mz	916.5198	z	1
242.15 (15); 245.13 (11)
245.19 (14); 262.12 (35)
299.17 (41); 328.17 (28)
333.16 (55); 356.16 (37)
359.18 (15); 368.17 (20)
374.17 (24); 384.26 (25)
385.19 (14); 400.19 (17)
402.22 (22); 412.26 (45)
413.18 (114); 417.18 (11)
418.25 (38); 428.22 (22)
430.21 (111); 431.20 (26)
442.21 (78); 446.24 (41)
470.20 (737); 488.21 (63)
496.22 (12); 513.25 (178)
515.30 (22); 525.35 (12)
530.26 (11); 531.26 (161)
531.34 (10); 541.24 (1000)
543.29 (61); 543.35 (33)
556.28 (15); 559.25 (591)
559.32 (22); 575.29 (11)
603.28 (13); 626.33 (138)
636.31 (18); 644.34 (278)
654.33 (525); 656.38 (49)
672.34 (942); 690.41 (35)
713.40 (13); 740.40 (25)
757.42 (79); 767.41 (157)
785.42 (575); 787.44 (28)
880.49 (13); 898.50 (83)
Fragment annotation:
int(GAI): 242.15
int(PF): 245.13
y2: 245.19
int(FGG): 262.12
int(GGAI): 299.17
int(FGGA): 333.16
int(PFGG): 359.18
b3: 374.17
b4-H2O: 413.18
int(PFGGA): 430.21
b4: 431.20
b5-H2O: 470.20
b5: 488.21
a6: 531.26
b6-H2O: 541.24
int(PFGGAI): 543.29
y6: 543.35
b6: 559.25
a7: 644.34
b7-H2O: 654.33
b7: 672.34
y7: 690.41
a8: 757.42
b8-H2O: 767.41
b8: 785.42
p-H2O: 898.50
Assignment: EPFGGAIII - 0.99
Molecular formula: C44H69N9O12
Theoretical neutral mass: 915.5066 Da
Precursor error: +6.5 ppm
Backbone bonds with an ion: 7 of 8
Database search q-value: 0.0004
Species: Homo sapiens
Neutral mass: 915.513 Da
Order taken from the database: E1-P2

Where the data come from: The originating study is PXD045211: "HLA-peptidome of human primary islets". The sample was prepared from Homo sapiens. Recorded for this sample: material: pancreatic islets; clinical group: non-diabetic donor; treatment: none (untreated); extract: HLA class I-bound peptides (W6/32 immunoprecipitation). The peptides under study were measured in the absence of a protease digestion step. Instrument for these spectra: timsTOF SCP.